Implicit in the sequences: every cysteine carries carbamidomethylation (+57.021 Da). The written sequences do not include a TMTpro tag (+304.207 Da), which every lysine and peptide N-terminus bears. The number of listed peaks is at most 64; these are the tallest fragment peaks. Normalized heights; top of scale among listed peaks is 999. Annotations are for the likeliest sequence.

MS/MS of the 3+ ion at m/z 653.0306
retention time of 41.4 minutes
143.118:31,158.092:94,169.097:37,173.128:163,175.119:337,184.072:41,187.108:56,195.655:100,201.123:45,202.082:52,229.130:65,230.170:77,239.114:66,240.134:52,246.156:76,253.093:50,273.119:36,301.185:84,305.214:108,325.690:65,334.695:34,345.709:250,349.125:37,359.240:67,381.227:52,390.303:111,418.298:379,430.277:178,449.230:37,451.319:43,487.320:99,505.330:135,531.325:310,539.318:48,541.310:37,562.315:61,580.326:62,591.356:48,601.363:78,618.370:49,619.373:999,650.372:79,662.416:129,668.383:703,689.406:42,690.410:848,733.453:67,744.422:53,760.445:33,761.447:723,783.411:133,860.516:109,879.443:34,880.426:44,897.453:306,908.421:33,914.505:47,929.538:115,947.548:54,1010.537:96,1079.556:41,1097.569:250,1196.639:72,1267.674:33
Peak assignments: 158.092 -> y1-NH3 | 169.097 -> internal VS-H2O | 173.128 -> internal SI-CO | 175.119 -> y1 | 184.072 -> internal SN-H2O | 187.108 -> internal VS | 201.123 -> internal SI | 202.082 -> internal SN | 229.130 -> y2-NH3 | 239.114 -> internal HT | 246.156 -> y2 | 253.093 -> internal DH | 273.119 -> internal SNA | 305.214 -> whole tag | 325.690 -> y6-H2O++ | 334.695 -> y6++ | 359.240 -> y3 | 390.303 -> a1 | 418.298 -> b1 | 430.277 -> y4 | 449.230 -> y8++ | 487.320 -> b2-H2O | 505.330 -> b2 | 531.325 -> y5 | 601.363 -> b3-H2O | 619.373 -> b3 | 650.372 -> y6-H2O | 662.416 -> a4 | 668.383 -> y6 | 690.410 -> b4 | 733.453 -> a5 | 744.422 -> b5-NH3 | 761.447 -> b5 | 783.411 -> y7 | 860.516 -> b6 | 879.443 -> y8-H2O | 880.426 -> y8-NH3 | 897.453 -> y8 | 929.538 -> b7-H2O | 947.548 -> b7 | 1010.537 -> y9 | 1079.556 -> y10-H2O | 1097.569 -> y10 | 1196.639 -> y11 | 1267.674 -> y12
Best hit: ISNAAVSINDHTALAR [very strong]
PTMs: only the fixed ones | Elemental formula: C77[13C]7H142N24[15N]2O27 | Calculated mass: 1956.0713 Da | Mass error: -0.7 ppm | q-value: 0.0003 | Organism: Rattus norvegicus | Residues whose order the peaks leave open: none

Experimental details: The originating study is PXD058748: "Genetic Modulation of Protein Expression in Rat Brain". Species sampled: Rattus norvegicus. Brain proteomes of two parental rat strains and 29 HXB/BXH recombinant inbred strains were profiled by TMT-based proteomics to map genetic regulation of protein expression. Runs are fractions of pooled TMT-labelled samples, so individual strains are mixed within each run. Sample conditions: material: whole brain. Protease used: trypsin. Instrument: Orbitrap Fusion (fragmentation by HCD).